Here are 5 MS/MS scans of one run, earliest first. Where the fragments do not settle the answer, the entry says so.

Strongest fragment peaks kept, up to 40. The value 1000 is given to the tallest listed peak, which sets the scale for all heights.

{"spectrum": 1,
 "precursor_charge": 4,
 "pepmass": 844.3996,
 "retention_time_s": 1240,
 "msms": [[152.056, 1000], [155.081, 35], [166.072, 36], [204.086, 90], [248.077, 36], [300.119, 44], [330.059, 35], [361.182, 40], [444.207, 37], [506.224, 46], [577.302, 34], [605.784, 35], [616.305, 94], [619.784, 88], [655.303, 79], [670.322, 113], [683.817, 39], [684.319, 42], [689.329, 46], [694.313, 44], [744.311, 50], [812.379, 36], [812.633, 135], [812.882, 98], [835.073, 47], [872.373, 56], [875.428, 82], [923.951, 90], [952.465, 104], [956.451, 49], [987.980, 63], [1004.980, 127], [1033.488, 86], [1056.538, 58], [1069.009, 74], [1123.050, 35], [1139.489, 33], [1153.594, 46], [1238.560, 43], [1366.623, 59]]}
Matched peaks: -
Rank 1: unassigned

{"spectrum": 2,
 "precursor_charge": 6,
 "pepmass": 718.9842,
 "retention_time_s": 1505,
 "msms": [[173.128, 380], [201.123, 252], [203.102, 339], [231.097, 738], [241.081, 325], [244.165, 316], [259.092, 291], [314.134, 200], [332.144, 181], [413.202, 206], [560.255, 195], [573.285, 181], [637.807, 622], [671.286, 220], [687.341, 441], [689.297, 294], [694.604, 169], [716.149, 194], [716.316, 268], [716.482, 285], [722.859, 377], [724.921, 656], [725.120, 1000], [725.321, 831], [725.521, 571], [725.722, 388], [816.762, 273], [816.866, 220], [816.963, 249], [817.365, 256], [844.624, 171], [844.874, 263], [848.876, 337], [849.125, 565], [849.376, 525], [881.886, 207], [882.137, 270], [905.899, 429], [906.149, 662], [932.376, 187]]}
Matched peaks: -
Rank 1: no reliable match

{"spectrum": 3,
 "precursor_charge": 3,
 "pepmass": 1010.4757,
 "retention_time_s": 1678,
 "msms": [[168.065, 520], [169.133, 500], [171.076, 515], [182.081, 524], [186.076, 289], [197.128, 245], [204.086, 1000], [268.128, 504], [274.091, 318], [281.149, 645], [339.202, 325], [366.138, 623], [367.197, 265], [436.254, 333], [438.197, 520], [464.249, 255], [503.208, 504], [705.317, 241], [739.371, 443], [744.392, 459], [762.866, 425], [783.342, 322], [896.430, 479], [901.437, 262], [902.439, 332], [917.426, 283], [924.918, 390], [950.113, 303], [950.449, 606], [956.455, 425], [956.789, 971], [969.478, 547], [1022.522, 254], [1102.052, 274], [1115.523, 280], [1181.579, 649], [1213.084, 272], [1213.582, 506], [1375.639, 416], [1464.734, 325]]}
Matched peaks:
y12 2+	762.866
y18 2+	1102.052
Rank 1: LN[Deamidated]FSNYSHVSLQNATSPVM[Oxidation]EFWERR
Probability: 0.35
Not ruled out: LNFSNYSHVSLQN[Deamidated]ATSPVM[Oxidation]EFWERR (0.15); LNFSN[Deamidated]YSHVSLQNATSPVM[Oxidation]EFWERR (0.10); another sequence or form (0.40)

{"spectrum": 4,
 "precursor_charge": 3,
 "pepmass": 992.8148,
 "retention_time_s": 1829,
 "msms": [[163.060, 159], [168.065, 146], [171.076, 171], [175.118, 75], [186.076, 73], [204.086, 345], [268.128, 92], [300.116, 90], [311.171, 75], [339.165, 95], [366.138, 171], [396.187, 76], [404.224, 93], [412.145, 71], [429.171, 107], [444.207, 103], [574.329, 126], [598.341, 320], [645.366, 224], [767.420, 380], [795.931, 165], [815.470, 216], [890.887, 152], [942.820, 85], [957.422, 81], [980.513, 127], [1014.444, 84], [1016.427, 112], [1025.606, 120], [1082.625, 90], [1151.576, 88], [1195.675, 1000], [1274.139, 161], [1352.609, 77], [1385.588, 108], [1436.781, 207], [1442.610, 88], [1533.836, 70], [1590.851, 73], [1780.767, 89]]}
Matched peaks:
y1 +R	175.118
y4 +TGA	404.224
y6 +GI	574.329
y7 +A	645.366
y9 +GI	815.470
y11 +PL	1025.606
y12 +G	1082.625
y28 2+	1274.139
b5	429.171
b5-NH3	412.145
Rank 1: GDAGQPGEKGS[Phospho]PGAQGPPGAPGPLGIAGITGAR via the M+1 peak
Probability: 0.90
Monoisotopic mass: 2974.4298 Da | Intensity explained: 21%

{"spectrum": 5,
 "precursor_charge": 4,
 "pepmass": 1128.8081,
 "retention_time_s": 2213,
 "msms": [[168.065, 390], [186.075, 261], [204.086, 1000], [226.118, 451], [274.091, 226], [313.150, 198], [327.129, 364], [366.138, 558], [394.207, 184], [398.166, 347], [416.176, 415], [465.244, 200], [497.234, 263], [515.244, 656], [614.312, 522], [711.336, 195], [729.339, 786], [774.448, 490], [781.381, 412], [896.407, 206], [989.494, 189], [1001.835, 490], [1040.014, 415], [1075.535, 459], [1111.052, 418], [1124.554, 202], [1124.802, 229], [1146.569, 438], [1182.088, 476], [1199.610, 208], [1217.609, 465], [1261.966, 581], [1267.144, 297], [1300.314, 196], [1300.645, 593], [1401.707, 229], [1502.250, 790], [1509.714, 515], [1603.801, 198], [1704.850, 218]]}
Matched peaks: -
Rank 1: not identified

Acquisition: The protein sample was treated with trypsin for digestion. Fragmentation: HCD.